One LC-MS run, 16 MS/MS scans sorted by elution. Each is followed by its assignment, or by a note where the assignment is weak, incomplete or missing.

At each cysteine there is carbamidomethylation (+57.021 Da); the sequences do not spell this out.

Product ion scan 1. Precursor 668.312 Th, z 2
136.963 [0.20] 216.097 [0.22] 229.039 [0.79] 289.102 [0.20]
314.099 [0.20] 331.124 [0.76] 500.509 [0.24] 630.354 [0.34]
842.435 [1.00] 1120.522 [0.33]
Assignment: SQDYPDTPEKR
Match confidence: probable
Protein: Regulating synaptic membrane exocytosis protein 1 (RIMS1, Q86UR5)
Position in protein: 324-334
Fragment matches: 216.097 = b2; 314.099 = b3-NH3; 331.124 = b3; 630.354 = y5; 842.435 = y7; 1120.522 = y9

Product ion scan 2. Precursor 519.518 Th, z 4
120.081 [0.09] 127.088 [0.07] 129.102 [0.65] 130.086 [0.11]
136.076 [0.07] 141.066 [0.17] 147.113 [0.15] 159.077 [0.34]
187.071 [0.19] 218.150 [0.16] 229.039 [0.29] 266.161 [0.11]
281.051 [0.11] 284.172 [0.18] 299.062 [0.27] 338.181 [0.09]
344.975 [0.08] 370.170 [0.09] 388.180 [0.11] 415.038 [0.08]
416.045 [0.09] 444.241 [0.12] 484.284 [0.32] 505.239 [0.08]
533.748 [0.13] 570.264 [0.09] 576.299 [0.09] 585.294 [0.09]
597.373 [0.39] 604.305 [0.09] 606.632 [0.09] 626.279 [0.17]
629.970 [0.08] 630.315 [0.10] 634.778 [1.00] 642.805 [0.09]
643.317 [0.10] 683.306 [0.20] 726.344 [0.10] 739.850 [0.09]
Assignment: DSKGPASGSTHGGEPLLSLHK
Match confidence: probable
Protein: Spectrin beta chain, non-erythrocytic 4 (SPTBN4, Q9H254)
Position in protein: 2459-2479
Fragment matches: 129.102 = y1-H2O; 130.086 = y1-NH3; 141.066 = internal AS-H2O; 147.113 = y1; 159.077 = internal AS; 187.071 = internal GE; 266.161 = y2-H2O; 284.172 = y2; 338.181 = internal SLH; 370.170 = b4-H2O; 388.180 = b4; 484.284 = y4; 570.264 = b13 2+; 597.373 = y5; 626.279 = b7-NH3; 634.778 = b14 2+; 643.317 = b7; 683.306 = b15 2+; 739.850 = b16 2+

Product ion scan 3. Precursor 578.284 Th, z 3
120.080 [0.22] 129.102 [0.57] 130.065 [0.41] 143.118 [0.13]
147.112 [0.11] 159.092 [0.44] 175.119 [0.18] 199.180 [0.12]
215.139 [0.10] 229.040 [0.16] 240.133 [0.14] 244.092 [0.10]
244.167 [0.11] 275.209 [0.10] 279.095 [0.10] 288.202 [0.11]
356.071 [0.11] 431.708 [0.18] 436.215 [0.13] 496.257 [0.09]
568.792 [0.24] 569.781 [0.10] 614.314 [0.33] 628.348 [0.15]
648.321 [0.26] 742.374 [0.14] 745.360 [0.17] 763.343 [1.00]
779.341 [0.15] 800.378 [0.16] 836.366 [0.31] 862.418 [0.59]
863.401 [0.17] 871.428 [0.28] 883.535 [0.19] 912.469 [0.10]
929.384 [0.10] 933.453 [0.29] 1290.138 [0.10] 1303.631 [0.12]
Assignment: NEKLEWAVDDEEKK
Match confidence: confident
Protein: PH and SEC7 domain-containing protein 3 (PSD3, Q9NYI0)
Position in protein: 733-746
Fragment matches: 129.102 = y1-H2O; 147.112 = y1; 159.092 = W immonium; 244.092 = b2; 275.209 = y2; 431.708 = y7 2+; 436.215 = b7 2+; 614.314 = b5; 648.321 = y5; 763.343 = y6; 800.378 = b6; 862.418 = y7; 871.428 = b7; 933.453 = y8

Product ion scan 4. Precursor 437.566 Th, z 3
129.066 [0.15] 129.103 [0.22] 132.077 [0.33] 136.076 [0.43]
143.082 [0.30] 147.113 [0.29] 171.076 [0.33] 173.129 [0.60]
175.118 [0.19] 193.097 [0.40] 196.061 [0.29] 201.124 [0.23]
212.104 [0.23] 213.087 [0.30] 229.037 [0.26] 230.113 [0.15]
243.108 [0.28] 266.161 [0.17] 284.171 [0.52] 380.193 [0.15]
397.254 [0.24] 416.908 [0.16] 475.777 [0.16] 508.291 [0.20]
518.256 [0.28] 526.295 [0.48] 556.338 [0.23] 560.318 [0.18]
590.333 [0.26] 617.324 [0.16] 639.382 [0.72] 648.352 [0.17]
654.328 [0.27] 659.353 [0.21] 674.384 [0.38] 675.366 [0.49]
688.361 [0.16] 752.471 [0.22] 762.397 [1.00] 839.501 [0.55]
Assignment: QQQQQLLPGDR
Match confidence: possible
Fragment matches: 175.118 = y1

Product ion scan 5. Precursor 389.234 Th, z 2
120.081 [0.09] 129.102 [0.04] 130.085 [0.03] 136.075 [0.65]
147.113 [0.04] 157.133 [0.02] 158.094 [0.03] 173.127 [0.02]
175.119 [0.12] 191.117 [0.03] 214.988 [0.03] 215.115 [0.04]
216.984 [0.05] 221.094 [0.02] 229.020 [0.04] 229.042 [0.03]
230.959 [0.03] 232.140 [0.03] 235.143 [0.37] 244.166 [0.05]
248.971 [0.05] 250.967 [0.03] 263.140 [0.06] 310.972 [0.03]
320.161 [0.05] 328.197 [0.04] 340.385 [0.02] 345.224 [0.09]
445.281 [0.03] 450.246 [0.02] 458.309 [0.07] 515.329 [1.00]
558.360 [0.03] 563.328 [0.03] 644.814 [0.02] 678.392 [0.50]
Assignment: VYGLIGR
Match confidence: confident
Protein: Misshapen-like kinase 1 (MINK1, Q8N4C8)
Position in protein: 1051-1057
Fragment matches: 136.075 = Y immonium; 158.094 = y1-NH3; 175.119 = y1; 215.115 = y2-NH3; 221.094 = internal YG; 232.140 = y2; 235.143 = a2; 263.140 = b2; 320.161 = b3; 328.197 = y3-NH3; 345.224 = y3; 458.309 = y4; 515.329 = y5; 678.392 = y6

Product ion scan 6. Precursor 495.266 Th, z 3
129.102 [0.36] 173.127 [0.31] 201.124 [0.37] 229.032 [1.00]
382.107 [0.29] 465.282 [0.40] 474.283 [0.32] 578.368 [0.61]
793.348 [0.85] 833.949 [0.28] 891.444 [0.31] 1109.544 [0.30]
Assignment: KAPPALIDECIEK
Match confidence: probable
Protein: TBC1 domain family member 1 (TBC1D1, Q86TI0)
Position in protein: 187-199
Fragment matches: 129.102 = y1-H2O; 465.282 = b5; 578.368 = b6; 793.348 = y6

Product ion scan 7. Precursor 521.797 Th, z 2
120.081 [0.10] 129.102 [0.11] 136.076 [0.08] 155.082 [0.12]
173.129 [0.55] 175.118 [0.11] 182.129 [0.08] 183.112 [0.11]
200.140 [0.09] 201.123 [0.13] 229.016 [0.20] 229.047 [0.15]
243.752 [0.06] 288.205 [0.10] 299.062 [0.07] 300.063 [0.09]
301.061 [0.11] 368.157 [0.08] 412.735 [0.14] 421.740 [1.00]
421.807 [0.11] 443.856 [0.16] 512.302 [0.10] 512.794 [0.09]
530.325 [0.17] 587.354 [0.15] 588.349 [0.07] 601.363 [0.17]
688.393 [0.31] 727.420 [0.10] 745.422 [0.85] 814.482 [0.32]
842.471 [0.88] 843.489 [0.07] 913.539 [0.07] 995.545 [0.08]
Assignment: SLPGSALELR
Match confidence: confident
Protein: Liprin-alpha-3 (PPFIA3, O75145)
Position in protein: 508-517
Fragment matches: 155.082 = internal PG; 173.129 = a2; 175.118 = y1; 183.112 = b2-H2O; 201.123 = b2; 288.205 = y2; 412.735 = y8-H2O 2+; 421.740 = y8 2+; 512.794 = precursor-H2O 2+; 530.325 = y4; 601.363 = y5; 688.393 = y6; 727.420 = y7-H2O; 745.422 = y7; 842.471 = y8

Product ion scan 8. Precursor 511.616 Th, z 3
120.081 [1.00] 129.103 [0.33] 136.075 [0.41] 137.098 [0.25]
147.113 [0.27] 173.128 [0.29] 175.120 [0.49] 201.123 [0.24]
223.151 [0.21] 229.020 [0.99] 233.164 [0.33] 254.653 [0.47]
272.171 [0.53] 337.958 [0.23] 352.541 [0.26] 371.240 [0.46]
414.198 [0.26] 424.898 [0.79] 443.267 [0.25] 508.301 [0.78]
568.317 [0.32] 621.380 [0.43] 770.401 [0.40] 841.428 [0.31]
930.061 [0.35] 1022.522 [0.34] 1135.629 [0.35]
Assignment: IFHIDTNALHVPR
Match confidence: confident
Protein: Actin-like protein 6B (ACTL6B, O94805)
Position in protein: 64-76
Fragment matches: 120.081 = F immonium; 175.120 = y1; 233.164 = a2; 254.653 = y4 2+; 272.171 = y2; 371.240 = y3; 424.898 = y11 3+; 508.301 = y4; 568.317 = y10 2+; 621.380 = y5; 841.428 = b7; 1022.522 = y9; 1135.629 = y10

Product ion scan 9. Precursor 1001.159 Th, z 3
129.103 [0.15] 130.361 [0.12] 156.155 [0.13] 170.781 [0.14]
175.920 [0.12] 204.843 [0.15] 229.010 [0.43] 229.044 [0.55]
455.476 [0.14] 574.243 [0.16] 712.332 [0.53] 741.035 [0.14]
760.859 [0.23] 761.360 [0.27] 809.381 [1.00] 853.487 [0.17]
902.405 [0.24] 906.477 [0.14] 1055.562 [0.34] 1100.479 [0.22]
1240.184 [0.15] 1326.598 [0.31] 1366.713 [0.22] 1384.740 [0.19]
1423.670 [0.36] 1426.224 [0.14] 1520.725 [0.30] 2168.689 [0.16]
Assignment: KAPQSLEVMAIESPPPPEPTPADCQSPK
Match confidence: probable
Protein: Caskin-1 (CASKIN1, Q8WXD9)
Position in protein: 621-648
Fragment matches: 129.103 = y1-H2O; 712.332 = y13 2+; 760.859 = y14 2+; 761.360 = y14 2+ isotope; 809.381 = y15 2+; 853.487 = b8; 902.405 = y8; 1055.562 = b10; 1326.598 = y12; 1366.713 = b13-H2O; 1384.740 = b13; 1423.670 = y13; 1520.725 = y14

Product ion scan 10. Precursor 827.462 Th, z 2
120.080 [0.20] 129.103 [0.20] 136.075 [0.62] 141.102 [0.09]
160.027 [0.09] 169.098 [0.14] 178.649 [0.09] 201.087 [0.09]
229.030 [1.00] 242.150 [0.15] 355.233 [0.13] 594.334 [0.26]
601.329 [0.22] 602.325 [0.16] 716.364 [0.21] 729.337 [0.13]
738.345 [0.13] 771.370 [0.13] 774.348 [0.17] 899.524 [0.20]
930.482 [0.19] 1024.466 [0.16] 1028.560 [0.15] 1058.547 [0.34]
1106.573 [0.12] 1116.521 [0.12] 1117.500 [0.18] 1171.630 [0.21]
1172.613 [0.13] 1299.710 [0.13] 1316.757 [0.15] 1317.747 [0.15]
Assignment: LLQQLQTLDSPELR
Match confidence: probable
Protein: Tuberin (TSC2, P49815)
Position in protein: 368-381
Fragment matches: 355.233 = b3; 601.329 = y5; 930.482 = y8; 1058.547 = y9; 1171.630 = y10

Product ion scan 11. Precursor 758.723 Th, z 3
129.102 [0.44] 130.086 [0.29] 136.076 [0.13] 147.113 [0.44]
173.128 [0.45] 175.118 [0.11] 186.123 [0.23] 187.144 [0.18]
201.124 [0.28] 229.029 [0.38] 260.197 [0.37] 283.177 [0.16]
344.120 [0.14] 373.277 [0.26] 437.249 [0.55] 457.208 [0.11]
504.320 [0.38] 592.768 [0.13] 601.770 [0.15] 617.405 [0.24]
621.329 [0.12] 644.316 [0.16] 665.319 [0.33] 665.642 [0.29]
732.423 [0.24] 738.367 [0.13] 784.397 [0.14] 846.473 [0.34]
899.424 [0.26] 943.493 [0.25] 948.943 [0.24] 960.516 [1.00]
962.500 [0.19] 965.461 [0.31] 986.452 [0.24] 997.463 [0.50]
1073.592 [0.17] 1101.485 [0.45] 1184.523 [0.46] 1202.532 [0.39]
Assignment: VHSIEYENETLNLENTKLK
Match confidence: probable
Protein: Protein BCAP (ODF2L, Q9ULJ1)
Position in protein: 334-352
Fragment matches: 129.102 = y1-H2O; 130.086 = y1-NH3; 136.076 = Y immonium; 147.113 = y1; 260.197 = y2; 437.249 = b4; 592.768 = b10-H2O 2+; 601.770 = b10 2+; 732.423 = y6; 1101.485 = b9; 1184.523 = b10-H2O; 1202.532 = b10

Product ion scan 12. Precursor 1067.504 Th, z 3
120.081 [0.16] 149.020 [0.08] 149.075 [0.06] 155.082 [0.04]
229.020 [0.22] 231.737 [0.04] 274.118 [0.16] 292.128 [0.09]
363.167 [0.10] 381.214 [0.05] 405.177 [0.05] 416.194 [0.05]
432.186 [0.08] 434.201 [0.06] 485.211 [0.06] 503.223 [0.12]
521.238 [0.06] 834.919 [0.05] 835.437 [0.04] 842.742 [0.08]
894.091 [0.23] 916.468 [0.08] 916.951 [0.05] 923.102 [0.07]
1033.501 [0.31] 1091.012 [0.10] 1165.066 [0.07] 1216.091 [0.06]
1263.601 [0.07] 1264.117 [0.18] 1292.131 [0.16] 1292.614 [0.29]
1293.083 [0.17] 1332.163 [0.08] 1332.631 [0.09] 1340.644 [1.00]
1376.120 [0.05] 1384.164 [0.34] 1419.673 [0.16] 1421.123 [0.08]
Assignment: GSFAASPGPTFDAYYPRPYPSEELSGPSPR
Match confidence: probable
Protein: Apical junction component 1 homolog (AJM1, C9J069)
Position in protein: 292-321
Fragment matches: 120.081 = F immonium; 155.082 = internal PG; 274.118 = b3-H2O; 292.128 = b3; 363.167 = b4; 416.194 = b5-H2O; 434.201 = b5; 503.223 = b6-H2O; 521.238 = b6; 834.919 = y15 2+; 916.468 = y16 2+; 1033.501 = y18 2+; 1091.012 = y19 2+; 1263.601 = y22 2+; 1292.131 = y23 2+; 1340.644 = y24 2+; 1384.164 = y25 2+; 1419.673 = y26 2+

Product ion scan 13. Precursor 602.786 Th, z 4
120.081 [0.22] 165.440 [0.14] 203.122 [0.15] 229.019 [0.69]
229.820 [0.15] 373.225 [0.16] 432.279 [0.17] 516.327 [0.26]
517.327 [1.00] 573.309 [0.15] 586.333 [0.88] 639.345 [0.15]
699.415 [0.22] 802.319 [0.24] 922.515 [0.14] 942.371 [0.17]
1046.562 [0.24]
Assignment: VHCFEEACVMVAEFIPADRK
Match confidence: probable
Protein: WD repeat-containing protein 47 (WDR47, O94967)
Position in protein: 162-181
Fragment matches: 120.081 = F immonium; 586.333 = y5; 699.415 = y6; 802.319 = b6; 1046.562 = y9

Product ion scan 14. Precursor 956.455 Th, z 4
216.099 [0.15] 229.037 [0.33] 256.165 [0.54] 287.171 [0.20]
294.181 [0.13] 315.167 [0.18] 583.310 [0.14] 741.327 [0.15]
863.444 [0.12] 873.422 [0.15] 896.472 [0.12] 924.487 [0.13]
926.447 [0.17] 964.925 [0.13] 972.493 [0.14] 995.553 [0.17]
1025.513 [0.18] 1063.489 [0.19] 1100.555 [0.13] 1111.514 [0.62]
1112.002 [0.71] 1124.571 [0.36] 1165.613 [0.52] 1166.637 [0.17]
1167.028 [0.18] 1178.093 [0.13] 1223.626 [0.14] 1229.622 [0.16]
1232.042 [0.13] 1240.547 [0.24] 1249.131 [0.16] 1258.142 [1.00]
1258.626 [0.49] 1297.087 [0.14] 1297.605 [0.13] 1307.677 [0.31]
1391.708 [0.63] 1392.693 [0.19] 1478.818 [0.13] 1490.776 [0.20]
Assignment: TGGVLSLIDCTLIEEPDASDDDSKGSGQVFGHLDFK
Match confidence: possible
Fragment matches: 216.099 = b3; 287.171 = a4; 294.181 = y2; 315.167 = b4; 741.327 = y21 3+; 863.444 = y7; 926.447 = y17 2+; 1111.514 = y21 2+; 1167.028 = y22-H2O 2+; 1232.042 = y23-NH3 2+; 1240.547 = y23 2+; 1297.087 = y24 2+
Further peaks fit a co-eluting peptide: AALVGGTTMIIDHVVPEPGSSLLTSFEK, 3+, precursor 957.17. Ions: 256.165 = b3; 1165.613 = y11; 1391.708 = y13; 1490.776 = y14

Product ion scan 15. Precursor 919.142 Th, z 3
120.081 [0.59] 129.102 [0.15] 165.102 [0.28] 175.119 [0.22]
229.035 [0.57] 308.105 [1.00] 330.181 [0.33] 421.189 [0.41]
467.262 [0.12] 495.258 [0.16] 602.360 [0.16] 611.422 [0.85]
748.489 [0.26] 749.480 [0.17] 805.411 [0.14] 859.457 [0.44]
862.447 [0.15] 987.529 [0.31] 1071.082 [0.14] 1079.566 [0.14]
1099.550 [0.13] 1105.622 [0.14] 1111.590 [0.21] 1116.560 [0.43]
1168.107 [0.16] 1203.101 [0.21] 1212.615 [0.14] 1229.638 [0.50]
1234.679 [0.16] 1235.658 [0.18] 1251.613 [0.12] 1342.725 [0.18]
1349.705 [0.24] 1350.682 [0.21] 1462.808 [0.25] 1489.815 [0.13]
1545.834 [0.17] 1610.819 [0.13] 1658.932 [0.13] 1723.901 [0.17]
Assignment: FCIISGNQLLM(+15.99)LDEDEIHPLLIR
Match confidence: confident
Protein: Ras/Rap GTPase-activating protein SynGAP (SYNGAP1, Q96PV0)
Position in protein: 48-70
Fragment matches: 120.081 = F immonium; 175.119 = y1; 308.105 = b2; 421.189 = b3; 611.422 = y5; 748.489 = y6; 805.411 = y13 2+; 1105.622 = y9; 1111.590 = y19 2+; 1168.107 = y20 2+; 1229.638 = b11-CH4SO; 1234.679 = y10; 1342.725 = b12-CH4SO; 1349.705 = y11; 1462.808 = y12; 1545.834 = y13-CH4SO

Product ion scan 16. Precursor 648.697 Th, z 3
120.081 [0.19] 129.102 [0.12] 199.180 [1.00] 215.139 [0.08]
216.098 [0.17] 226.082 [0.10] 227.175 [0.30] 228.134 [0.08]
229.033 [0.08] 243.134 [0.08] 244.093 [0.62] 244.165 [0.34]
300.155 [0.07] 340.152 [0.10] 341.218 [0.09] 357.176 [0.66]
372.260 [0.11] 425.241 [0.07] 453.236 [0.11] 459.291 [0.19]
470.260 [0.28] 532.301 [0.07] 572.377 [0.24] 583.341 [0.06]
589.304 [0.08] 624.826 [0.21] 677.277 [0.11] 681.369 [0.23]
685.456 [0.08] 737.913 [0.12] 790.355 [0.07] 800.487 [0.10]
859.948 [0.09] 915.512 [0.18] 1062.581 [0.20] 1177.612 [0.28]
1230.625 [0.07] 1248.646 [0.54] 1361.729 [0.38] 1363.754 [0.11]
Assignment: LLNEIIADFDDLLSKPK
Match confidence: confident
Protein: Adenylate cyclase type 2 (ADCY2, Q08462)
Position in protein: 915-931
Fragment matches: 120.081 = F immonium; 129.102 = y1-H2O; 199.180 = a2; 215.139 = internal EI-CO; 216.098 = internal NE-CO; 226.082 = internal NE-H2O; 227.175 = b2; 228.134 = internal LN; 243.134 = internal EI; 244.093 = internal NE; 244.165 = y2; 300.155 = internal IAD; 341.218 = b3; 357.176 = internal LNE; 372.260 = y3; 453.236 = b4-NH3; 459.291 = y4; 470.260 = b4; 572.377 = y5; 583.341 = b5; 589.304 = y10 2+; 624.826 = y11 2+; 681.369 = y12 2+; 685.456 = y6; 737.913 = y13 2+; 800.487 = y7; 915.512 = y8; 1062.581 = y9; 1177.612 = y10; 1230.625 = y11-H2O; 1248.646 = y11; 1361.729 = y12

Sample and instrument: Source organism: Homo sapiens. The sample: material: frontal cortex; clinical group: Alzheimer's disease. Proteins were subjected to digestion with trypsin. The instrument was Orbitrap Eclipse, and the fragmentation method was HCD.